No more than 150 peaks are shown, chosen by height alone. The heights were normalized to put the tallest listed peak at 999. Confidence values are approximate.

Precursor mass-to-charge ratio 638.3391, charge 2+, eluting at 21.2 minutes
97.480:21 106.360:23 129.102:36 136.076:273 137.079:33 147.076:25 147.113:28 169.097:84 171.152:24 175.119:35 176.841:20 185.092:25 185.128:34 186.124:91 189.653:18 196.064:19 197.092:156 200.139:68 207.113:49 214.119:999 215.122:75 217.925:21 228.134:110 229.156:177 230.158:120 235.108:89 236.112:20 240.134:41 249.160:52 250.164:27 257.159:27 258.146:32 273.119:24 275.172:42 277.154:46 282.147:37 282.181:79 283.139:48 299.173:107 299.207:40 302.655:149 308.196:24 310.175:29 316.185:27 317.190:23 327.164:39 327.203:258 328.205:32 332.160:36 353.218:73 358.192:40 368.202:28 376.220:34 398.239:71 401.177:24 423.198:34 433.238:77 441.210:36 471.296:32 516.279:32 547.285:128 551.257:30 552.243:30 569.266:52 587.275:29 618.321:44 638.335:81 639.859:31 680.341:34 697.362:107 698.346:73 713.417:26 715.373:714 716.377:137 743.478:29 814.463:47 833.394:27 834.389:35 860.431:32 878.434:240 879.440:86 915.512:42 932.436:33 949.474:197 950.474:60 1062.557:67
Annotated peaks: y1-H2O (129.10); Imm-Y (136.08); Imm-Y M+1 (137.08); y1 (147.11); PA internal (169.10); IA internal (185.13); a2 (186.12); b2-NH3 (197.09); NI-CO internal (200.14); AY-CO internal (207.11); b2 (214.12); b2 M+1 (215.12); NI internal (228.13); AY internal (235.11); AY internal M+1 (236.11); y2-H2O (257.16); y2-NH3 (258.15); NGT internal (273.12); y2 (275.17); PAN internal (283.14); NIA internal (299.17); a3 (299.21); b3-NH3 (310.18); b3 (327.20); b3 M+1 (328.21); AYP internal (332.16); y7 2+ (358.19); y3 (376.22); b4 (398.24); NGTQ internal (401.18); y4 (433.24); PANGT internal (441.21); y5 (547.29); PANGTQ internal (569.27); y6 (618.32); p 2+ (638.34); y7-H2O (697.36); y7-NH3 (698.35); y7 (715.37); y7 M+1 (716.38); y8-H2O (860.43); y8 (878.43); y8 M+1 (879.44); y9 (949.47); y9 M+1 (950.47); y10 (1062.56)
Sequence: VNIAYPANGTQK, 99%
Modifications: none | Formula: C56H90N16O18 | Share of listed intensity explained: 75% | Backbone bonds with an ion: 10 of 11 | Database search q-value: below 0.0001 | From protein: 40S ribosomal protein S6 (EmuJ_000877900, A0A068YG06) | Precursor neutral mass: 1274.664 Da
Looks chimeric with: SSNATTIEGGPLK (2+, m/z 637.83): y5 (471.30); y7 (713.42); y8 (814.46); y9 (915.51)

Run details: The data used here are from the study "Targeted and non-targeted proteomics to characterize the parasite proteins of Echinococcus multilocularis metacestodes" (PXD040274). Sampled organism(s): Echinococcus multilocularis. Sample details: material: metacestode vesicle tissue; method: nanoLC C18, Q Exactive, data-dependent label-free. The digesting enzyme was trypsin. The experiment used HCD for fragmentation.